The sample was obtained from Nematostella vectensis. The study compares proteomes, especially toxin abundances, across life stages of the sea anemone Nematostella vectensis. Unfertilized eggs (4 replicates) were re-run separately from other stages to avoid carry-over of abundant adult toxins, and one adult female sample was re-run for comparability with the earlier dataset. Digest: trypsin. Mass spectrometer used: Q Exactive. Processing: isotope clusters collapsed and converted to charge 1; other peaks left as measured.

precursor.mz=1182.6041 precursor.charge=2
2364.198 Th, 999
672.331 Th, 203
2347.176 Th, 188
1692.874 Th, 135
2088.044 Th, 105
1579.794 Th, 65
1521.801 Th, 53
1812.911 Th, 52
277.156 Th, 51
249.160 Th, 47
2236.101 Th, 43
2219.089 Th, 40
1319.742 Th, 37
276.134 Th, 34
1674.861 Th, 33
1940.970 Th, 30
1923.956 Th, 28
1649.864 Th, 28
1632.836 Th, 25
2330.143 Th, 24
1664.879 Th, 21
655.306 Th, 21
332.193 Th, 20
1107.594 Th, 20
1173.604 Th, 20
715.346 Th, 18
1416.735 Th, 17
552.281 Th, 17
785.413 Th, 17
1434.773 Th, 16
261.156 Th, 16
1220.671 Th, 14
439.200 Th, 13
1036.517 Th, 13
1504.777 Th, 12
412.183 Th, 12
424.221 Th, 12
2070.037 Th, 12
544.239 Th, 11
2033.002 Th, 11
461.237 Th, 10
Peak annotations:
261.16: y2
332.19: y3
461.24: y4
672.33: y6
785.41: y7
1107.59: y9
1220.67: y10
1319.74: y11
1434.77: y12
1521.80: y13
1649.86: y14
1812.91: y15
1940.97: y16
2088.04: y17
277.16: b2
424.22: b3
552.28: b4
715.35: b5
1579.79: b12
1692.87: b13
2033.00: b16
655.31: y6-NH3
1416.74: y12-H2O
1504.78: y13-NH3
1632.84: y14-NH3
1923.96: y16-NH3
2070.04: y17-H2O
1674.86: b13-H2O
249.16: a2
1664.88: a13
1173.60: parent-H2O++
2364.20: parent
276.13: internal FQ
412.18: internal PNEA
439.20: internal FQY
What it could be: {"YIFQYQSDVIH(cam)KIPNEANK": "50%", "YIFQYQSDVIHK(cam)IPNEANK": "25%", "something unlisted": "25%"}
The site of the modification is ambiguous.
Precursor neutral mass: 2363.194 Da